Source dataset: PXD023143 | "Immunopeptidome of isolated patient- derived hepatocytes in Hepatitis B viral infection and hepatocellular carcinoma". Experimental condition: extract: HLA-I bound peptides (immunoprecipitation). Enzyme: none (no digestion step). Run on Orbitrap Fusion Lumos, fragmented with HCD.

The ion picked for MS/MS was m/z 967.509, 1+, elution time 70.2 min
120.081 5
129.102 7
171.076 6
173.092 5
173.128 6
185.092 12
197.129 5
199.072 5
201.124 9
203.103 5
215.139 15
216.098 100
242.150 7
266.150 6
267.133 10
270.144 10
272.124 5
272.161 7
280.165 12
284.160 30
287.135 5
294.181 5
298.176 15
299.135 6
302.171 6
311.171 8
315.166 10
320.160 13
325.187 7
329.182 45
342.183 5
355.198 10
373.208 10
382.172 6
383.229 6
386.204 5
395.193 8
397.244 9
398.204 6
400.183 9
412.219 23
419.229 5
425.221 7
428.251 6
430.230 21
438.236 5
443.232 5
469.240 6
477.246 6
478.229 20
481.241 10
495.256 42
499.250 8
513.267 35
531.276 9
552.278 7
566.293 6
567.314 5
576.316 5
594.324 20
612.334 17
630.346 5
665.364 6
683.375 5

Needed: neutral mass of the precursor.
Neutral mass: 966.502 Da; formula: (m/z − 1.00728) × 1.

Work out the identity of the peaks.
imm F	120.08
b(2)	216.10
y(2)	267.13
TVA internal	272.16
TTV-H2O internal	284.16
TTV internal	302.17
y(3)-H2O	320.16
b(3)	329.18
TTVA internal	373.21
b(4)-H2O	412.22
y(4)-H2O	419.23
b(4)	430.23
b(5)-H2O	513.27
b(5)	531.28
b(6)-H2O	612.33
b(6)	630.35
b(7)-H2O	683.38

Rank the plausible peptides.
SQITTVATF (confidence 99%)

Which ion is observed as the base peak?
m/z 216.098 is labelled b(2), which refers to the first 2 residues (SQ), charge 1+.